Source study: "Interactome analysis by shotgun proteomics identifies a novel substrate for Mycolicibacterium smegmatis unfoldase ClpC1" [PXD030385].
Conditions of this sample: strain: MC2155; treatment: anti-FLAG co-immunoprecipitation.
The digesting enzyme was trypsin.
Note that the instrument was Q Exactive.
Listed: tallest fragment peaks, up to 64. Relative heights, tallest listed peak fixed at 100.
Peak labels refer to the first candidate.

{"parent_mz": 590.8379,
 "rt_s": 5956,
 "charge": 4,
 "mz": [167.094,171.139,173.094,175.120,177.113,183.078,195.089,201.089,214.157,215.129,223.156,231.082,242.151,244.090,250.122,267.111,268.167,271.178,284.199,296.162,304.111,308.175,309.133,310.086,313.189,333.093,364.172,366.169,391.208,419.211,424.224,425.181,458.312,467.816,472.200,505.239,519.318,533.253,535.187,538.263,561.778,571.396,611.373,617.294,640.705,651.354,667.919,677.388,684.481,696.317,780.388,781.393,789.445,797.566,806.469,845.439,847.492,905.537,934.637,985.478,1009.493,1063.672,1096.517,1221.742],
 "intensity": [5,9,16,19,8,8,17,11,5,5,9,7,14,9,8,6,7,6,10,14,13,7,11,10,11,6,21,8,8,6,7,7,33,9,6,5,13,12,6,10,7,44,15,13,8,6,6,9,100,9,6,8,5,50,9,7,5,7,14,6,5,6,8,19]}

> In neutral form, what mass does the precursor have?
Evaluating 4 × (m/z − 1.00728) gives 2359.322 Da.

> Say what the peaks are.
y1 175.120, y4 458.312, y5 571.396, y6 684.481, y7 797.566, y8 934.637, y8^2 467.816, y9 1063.672, y11 1221.742, y11^2 611.373, y12^2 667.919, y14^2 806.469, b2 201.089, y2-17 271.178, b2-18 183.078, b3-18 296.162, b4-18 424.224, b8-18 845.439, b9-17 1009.493, b9-17^2 505.239, a2 173.094, GH-28 internal 167.094, GH internal 195.089, LQ-28 internal 214.157, LQ internal 242.151, EH internal 267.111, LLG internal 284.199, LGH internal 308.175, GHN internal 309.133, ALQ internal 313.189, GTEH internal 425.181, GHNY internal 472.200

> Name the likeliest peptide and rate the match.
{"EALQLGHNYIGTEHILLGLIR": 0.99}

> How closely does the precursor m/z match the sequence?
The m/z calculates to 590.8326, so the error is +9.0 ppm.